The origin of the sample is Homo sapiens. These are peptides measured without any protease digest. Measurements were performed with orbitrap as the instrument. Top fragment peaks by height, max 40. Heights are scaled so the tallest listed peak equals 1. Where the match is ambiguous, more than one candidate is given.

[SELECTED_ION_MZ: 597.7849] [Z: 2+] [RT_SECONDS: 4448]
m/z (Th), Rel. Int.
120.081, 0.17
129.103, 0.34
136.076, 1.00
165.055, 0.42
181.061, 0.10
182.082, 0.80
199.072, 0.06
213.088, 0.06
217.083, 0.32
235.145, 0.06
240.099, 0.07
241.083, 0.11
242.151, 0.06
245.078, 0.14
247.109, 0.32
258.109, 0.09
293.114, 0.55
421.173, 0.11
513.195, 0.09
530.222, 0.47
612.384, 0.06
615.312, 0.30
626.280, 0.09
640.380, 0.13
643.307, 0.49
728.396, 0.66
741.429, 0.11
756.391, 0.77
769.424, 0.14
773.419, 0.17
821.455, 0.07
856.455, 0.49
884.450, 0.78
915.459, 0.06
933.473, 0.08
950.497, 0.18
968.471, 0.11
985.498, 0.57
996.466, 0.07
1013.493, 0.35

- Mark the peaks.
  182.082 y1 | 821.455 y6 | 950.497 y7 | 245.078 b2 | 530.222 b4 | 643.307 b5 | 756.391 b6 | 884.450 b7 | 1013.493 b8 | 293.114 y2-H2O | 421.173 y3-H2O | 933.473 y7-NH3 | 513.195 b4-NH3 | 626.280 b5-NH3 | 996.466 b8-NH3 | 217.083 a2 | 615.312 a5 | 728.396 a6 | 856.455 a7 | 985.498 a8 | 240.099 internal-QE-H2O | 242.151 internal-LQ | 258.109 internal-QE | 136.076 imm(Y)

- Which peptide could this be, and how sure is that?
  DEERLLQEY
Est. probability: 99%
Not ruled out: none found

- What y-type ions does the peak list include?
  y1, y6 and y7.